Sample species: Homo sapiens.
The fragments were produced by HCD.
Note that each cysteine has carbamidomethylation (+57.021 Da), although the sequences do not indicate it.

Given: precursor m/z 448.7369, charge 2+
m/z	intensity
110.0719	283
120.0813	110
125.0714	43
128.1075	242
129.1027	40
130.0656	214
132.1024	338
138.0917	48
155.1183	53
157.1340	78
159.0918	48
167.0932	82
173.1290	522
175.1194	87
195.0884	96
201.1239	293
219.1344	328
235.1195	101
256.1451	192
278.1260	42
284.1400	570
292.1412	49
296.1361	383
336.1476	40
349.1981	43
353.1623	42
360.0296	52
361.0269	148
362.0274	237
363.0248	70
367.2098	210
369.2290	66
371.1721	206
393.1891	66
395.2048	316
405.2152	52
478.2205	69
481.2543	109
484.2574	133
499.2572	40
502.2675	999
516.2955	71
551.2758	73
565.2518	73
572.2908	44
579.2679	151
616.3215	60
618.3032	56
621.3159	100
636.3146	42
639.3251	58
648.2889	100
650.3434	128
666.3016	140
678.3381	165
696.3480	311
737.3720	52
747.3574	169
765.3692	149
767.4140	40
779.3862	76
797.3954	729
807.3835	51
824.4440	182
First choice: VTGHPWSL (prob. 99%)
Mods: none | Elemental formula: C42H61N11O11 | Theoretical neutral mass: 895.4552 Da | Error: +4.5 ppm | Share of listed intensity explained: 72% | Cleavages seen: 7 of 7 | Source protein: TLD domain-containing protein 2 (TLDC2, A0PJX2) | Residues: 72-79 | Protein's organism: Homo sapiens | Measured neutral mass: 895.459 Da
Assignments: 502.2675 [y4+] | 797.3954 [y7+] | 284.1400 [PW internal] | 173.1290 [a2+] | 296.1361 [TGH internal] | 132.1024 [y1+] | 219.1344 [y2+] | 395.2048 [b4+] | 696.3480 [y6+] | 201.1239 [b2+] | 110.0719 [H immonium] | 367.2098 [a4+] | 371.1721 [PWS internal] | 256.1451 [PW-CO internal] | 747.3574 [b7-H2O+] | 678.3381 [b6+] | 765.3692 [b7+] | 484.2574 [y4-H2O+] | 650.3434 [a6+] | 235.1195 [HP internal] | 621.3159 [y5-H2O+] | 195.0884 [GH internal] | 167.0932 [GH-CO internal] | 779.3862 [y7-H2O+] | 478.2205 [GHPW internal] | 393.1891 [TGHP internal] | 639.3251 [y5+] | 405.2152 [y3+] | 737.3720 [a7+] | 292.1412 [GHP internal] | 159.0918 [W immonium] | 278.1260 [TGH-H2O internal] | 353.1623 [PWS-H2O internal]